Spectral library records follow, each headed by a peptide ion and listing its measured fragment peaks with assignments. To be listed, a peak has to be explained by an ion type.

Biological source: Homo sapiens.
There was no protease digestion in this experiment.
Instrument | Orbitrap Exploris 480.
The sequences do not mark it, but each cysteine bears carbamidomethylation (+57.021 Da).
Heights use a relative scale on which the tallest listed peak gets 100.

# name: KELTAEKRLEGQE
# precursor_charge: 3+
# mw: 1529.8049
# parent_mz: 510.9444
peak;Peak m/z;Intensity;label
1;505.2678;100;precursor-NH3³⁺
2;148.0607;48;y(1)
3;692.3850;42;b(12)²⁺
4;693.3567;33;y(12)-NH3²⁺
5;701.8644;28;y(12)²⁺
6;102.0552;28;E immonium
7;628.8368;20;y(11)-NH3²⁺
8;628.3535;18;b(11)²⁺
9;637.3519;16;y(11)²⁺
10;683.8710;16;b(12)-NH3²⁺
11;130.0501;16;y(1)-H2O
12;504.9420;11;precursor-H2O³⁺
13;599.8442;10;b(10)²⁺
14;240.1344;9;b(2)-H2O
15;619.8341;9;b(11)-NH3²⁺
16;259.0934;8;y(2)-NH3
17;215.1394;7;int LT
18;580.7971;7;y(10)²⁺
19;572.2847;6;y(10)-NH3²⁺
20;591.3331;6;b(10)-NH3²⁺
21;421.7232;5;y(7)-NH3²⁺
22;430.2366;5;y(7)²⁺
23;316.1141;5;y(3)-NH3
24;186.0882;5;int GQ
25;672.3623;5;b(6)
26;101.0710;4;Q immonium
27;371.2318;4;b(3)
28;683.3767;4;b(12)-H2O²⁺
29;543.3088;4;b(5)
30;258.1097;4;y(2)-H2O
31;1255.6699;4;y(11)-H2O
32;258.1458;3;b(2)
//
Reliability: almost certain, 99%

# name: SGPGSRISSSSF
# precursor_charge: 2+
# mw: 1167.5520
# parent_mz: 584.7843
peak;Peak m/z;Intensity;label
1;512.7570;100;y(10)²⁺
2;166.0864;89;y(1)
3;120.0809;70;F immonium
4;253.1186;69;y(2)
5;916.4494;58;b(10)
6;1003.4822;48;b(11)
7;829.4186;32;b(9)
8;927.4536;26;y(9)
9;742.3859;23;b(8)
10;655.3563;16;b(7)
11;898.4378;16;b(10)-H2O
12;1024.5070;15;y(10)
13;985.4714;15;b(11)-H2O
14;888.4581;14;a(10)
15;493.2403;13;b(11)-H2O²⁺
16;870.4303;13;y(8)
17;541.2734;13;y(11)²⁺
18;145.0613;12;b(2)
19;503.7542;12;y(10)-H2O²⁺
20;975.4909;12;a(11)
21;542.2703;11;b(6)
22;175.0726;11;int SS
23;449.7231;8;b(10)-H2O²⁺
24;235.1083;8;y(2)-H2O
//
Reliability: almost certain, 99%

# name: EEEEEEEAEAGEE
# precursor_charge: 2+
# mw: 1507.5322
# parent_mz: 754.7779
peak;Peak m/z;Intensity;label
1;148.0606;100;y(1)
2;259.0926;80;b(2)
3;102.0551;63;a(1)
4;187.0715;58;int GE
5;241.0822;37;b(2)-H2O
6;405.1617;34;y(4)
7;388.1353;33;b(3)
8;975.3419;33;b(8)
9;258.1091;31;int EAG
10;370.1250;29;b(3)-H2O
11;904.3077;25;b(7)
12;1104.3829;25;b(9)
13;499.1676;24;b(4)-H2O
14;130.0500;24;y(1)-H2O
15;646.2209;22;b(5)
16;334.1251;22;y(3)
17;775.2646;21;b(6)
18;517.1800;19;b(4)
19;628.2097;18;b(5)-H2O
20;316.1145;18;y(3)-H2O
21;277.1037;17;y(2)
22;387.1515;17;y(4)-H2O
23;201.0874;16;int EA
24;159.0768;15;int GE-CO
25;957.3290;14;b(8)-H2O
26;757.2534;14;b(6)-H2O
27;129.0662;13;int AG
28;534.2036;13;y(5)
29;1175.4171;11;b(10)
30;605.2398;11;y(6)
31;886.2902;11;b(7)-H2O
32;459.1754;10;int EEEA
33;330.1286;10;int EEA
34;587.2306;8;y(6)-H2O
35;1232.4393;8;b(11)
36;1086.3744;8;b(9)-H2O
37;716.2764;6;y(7)-H2O
38;231.0980;6;a(2)
39;734.2887;6;y(7)
40;312.1194;6;int EEA-H2O
//
Reliability: almost certain, 99%